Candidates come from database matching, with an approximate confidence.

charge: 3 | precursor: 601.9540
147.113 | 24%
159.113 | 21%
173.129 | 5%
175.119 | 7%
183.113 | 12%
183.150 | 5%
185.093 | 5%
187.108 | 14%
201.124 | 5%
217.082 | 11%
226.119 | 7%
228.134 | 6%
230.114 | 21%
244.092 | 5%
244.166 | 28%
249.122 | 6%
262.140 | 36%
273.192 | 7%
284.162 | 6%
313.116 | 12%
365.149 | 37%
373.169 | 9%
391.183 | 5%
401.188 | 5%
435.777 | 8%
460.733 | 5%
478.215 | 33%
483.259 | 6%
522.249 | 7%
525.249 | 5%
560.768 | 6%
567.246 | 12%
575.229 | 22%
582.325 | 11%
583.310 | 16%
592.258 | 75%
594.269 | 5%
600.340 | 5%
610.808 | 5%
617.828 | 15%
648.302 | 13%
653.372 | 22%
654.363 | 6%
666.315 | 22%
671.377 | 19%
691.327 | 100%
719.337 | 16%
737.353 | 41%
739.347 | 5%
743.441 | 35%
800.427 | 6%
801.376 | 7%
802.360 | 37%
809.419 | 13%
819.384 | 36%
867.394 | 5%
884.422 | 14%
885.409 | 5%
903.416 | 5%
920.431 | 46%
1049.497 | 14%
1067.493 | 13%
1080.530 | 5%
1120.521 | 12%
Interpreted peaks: y1 +K at 147.113, y2 +D at 262.140, y3 +E at 391.183, y4 +S at 478.215, y5 +N at 592.258, y6 +V at 691.327, y7 +Q at 819.384, y8 +T at 920.431, y9 +F at 1067.493, b3 +KTC[Dioxidation] at 365.149, b5 +TT at 567.246, b6 +V at 666.315, b7 +A at 737.353, b8 +F at 884.422, y3-H2O at 373.169, y5-NH3 at 575.229, y7-H2O at 801.376, y7-NH3 at 802.360, y7-H2O++ at 401.188, y8-NH3 at 903.416, y9-H2O at 1049.497, y9-H2O++ at 525.249, y10-H2O at 1120.521, y10-H2O++ at 560.768, b6-H2O at 648.302, b7-H2O at 719.337, b8-NH3 at 867.394, TV-CO internal at 173.129, TV-H2O internal at 183.113, TV internal at 201.124, SE internal at 217.082, QV internal at 228.134, TQ internal at 230.114, FT internal at 249.122
Matches:
#1 KTC[Dioxidation]TTVAFTQVNSEDK	0.85
#2 none of these	0.15
Modifications: dioxidation on C3
Elemental formula: C74H122N20O30S
Calculated monoisotopic mass: 1802.8356 Da
Error: +2.5 ppm
Matched intensity: 70%
Backbone bonds with an ion: 12 of 15
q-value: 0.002
Precursor neutral mass: 1802.840 Da
Stretches of unproven order: K1-C3

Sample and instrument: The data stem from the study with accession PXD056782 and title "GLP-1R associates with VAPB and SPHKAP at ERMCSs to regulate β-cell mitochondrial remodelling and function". Origin (species): Rattus norvegicus. Proteolytic enzyme: trypsin. How were the spectra acquired? On Q Exactive, using HCD.